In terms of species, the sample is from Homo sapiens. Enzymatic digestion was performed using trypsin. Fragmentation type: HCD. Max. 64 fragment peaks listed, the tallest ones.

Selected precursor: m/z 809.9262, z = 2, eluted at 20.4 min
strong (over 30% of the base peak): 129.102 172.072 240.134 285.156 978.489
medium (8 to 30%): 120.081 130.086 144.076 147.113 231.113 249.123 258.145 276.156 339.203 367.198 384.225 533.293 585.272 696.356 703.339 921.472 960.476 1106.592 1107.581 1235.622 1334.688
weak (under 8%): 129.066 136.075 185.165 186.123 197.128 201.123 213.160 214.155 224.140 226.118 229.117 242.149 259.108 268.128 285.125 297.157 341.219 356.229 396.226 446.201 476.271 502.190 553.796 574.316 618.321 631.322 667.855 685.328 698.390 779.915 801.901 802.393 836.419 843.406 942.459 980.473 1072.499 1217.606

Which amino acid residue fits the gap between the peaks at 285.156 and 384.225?
The observed gap, 99.069, agrees with the residue mass of valine (V), 99.068.

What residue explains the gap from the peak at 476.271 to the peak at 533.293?
For a gap of 57.022, the match is glycine (G), with residue mass 57.021.

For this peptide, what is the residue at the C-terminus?
That is lysine (K).

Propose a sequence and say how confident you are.
[+43.0058]-QLVEKGPQYGTVEK
Confidence: 99%

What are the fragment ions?
- 129.102: y1-H2O
- 130.086: y1-NH3
- 136.075: immonium Y
- 144.076: a1
- 147.113: y1
- 172.072: b1
- 185.165: internal LV-CO
- 186.123: internal KG
- 201.123: internal TV
- 213.160: internal LV
- 226.118: internal PQ
- 229.117: internal VE
- 258.145: y2-H2O
- 268.128: b2-NH3
- 276.156: y2
- 285.156: b2
- 356.229: a3
- 367.198: b3-NH3
- 384.225: b3
- 446.201: internal GPQY
- 476.271: y4
- 533.293: y5
- 553.796: y10^2
- 618.321: y11^2
- 667.855: y12^2
- 696.356: y6
- 698.390: b6
- 921.472: y8
- 960.476: y9-H2O
- 978.489: y9
- 1106.592: y10
- 1217.606: y11-H2O
- 1235.622: y11
- 1334.688: y12